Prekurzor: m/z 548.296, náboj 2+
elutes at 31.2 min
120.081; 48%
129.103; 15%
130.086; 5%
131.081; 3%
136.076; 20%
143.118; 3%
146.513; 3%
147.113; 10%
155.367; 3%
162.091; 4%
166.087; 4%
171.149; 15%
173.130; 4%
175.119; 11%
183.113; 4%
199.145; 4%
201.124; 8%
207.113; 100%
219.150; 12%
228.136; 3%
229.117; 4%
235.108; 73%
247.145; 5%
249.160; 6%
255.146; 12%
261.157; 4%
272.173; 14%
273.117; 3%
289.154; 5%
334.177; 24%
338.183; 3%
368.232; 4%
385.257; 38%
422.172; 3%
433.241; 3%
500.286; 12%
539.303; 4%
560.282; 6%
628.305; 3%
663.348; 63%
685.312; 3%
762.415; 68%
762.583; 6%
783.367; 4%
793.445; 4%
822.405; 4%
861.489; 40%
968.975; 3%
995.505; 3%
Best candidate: SFVVYDIPR
ID confidence: secure, 99%
Mods: none
Elemental formula: C52H78N12O14
Calculated mass: 1094.5760 Da
Matched intensity: 82%
Backbone bonds with an ion: 7 of 8
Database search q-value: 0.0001
Measured neutral mass: 1094.577 Da
Peak assignments: 120.081 is imm(F); 136.076 is imm(Y); 171.149 is int VV-CO; 175.119 is y1; 199.145 is int VV; 201.124 is int DI-CO; 207.113 is a2; 219.150 is int FV-CO; 229.117 is int DI; 235.108 is b2; 247.145 is int FV; 255.146 is y2-NH3; 272.173 is y2; 334.177 is b3; 368.232 is y3-NH3; 385.257 is y3; 433.241 is b4; 500.286 is y4; 663.348 is y5; 762.415 is y6; 861.489 is y7

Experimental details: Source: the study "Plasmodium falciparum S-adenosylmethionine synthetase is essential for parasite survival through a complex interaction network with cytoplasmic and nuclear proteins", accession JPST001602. Experimental condition: organism: Plasmodium falciparum; strain: NF54; extract: streptavidin pull-down of biotinylated proteins; method: nanoLC-MS/MS Orbitrap Exploris 480 DDA positive mode. Peptides were produced with trypsin as the protease. Fragment ions were generated by HCD.